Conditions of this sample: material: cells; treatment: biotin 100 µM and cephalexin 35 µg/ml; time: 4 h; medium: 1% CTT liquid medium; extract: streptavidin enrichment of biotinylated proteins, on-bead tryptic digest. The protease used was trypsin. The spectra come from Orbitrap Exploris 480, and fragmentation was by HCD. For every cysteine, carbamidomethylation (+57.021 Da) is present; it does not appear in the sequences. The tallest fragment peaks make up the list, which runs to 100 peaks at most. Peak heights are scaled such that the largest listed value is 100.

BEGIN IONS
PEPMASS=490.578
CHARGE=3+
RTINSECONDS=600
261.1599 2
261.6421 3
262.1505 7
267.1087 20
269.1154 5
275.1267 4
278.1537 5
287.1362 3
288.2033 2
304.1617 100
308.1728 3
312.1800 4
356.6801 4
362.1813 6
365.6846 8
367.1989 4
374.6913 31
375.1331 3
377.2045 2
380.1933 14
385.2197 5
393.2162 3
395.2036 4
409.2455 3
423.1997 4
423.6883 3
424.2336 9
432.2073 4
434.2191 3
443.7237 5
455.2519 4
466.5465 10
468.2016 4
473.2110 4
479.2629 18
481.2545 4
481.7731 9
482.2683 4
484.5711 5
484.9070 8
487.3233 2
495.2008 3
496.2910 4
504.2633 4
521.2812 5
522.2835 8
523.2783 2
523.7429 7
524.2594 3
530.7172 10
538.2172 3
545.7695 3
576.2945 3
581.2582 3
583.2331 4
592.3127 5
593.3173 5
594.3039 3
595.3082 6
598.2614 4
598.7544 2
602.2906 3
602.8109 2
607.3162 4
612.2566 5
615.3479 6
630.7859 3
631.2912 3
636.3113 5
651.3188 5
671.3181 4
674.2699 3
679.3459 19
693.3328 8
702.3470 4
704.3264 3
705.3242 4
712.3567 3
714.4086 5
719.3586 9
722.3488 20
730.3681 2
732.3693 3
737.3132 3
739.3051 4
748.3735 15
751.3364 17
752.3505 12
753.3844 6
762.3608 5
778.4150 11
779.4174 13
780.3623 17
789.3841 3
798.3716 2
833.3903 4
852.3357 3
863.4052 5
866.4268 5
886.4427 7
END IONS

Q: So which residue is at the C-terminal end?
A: Lysine (K).

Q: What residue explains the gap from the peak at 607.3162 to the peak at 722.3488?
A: The match is aspartate (D): gap 115.0326, residue mass 115.0269.

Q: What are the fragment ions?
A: 261.6421: y4(2+), 267.1087: b2, 275.1267: internal HH, 304.1617: b5(2+), 362.1813: b3-H2O, 365.6846: y6-H2O(2+), 374.6913: y6(2+), 380.1933: b3, 385.2197: y3, 423.1997: y7-H2O(2+), 423.6883: y7-NH3(2+), 432.2073: y7(2+), 479.2629: b4, 484.5711: parent-H2O(3+), 484.9070: parent-NH3(3+), 504.2633: y4-H2O, 522.2835: y4, 545.7695: y9(2+), 607.3162: b5, 651.3188: y5, 704.3264: b6-H2O, 705.3242: b6-NH3, 722.3488: b6, 730.3681: y6-H2O, 748.3735: y6, 863.4052: y7

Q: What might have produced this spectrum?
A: HELVQDPEHHTK [0.99]
Looks chimeric with: AEVSAQM(+15.99)VK, 2+, precursor 489.75. Ions: 393.2162: y3, 592.3127: y5, 679.3459: y6, 778.4150: y7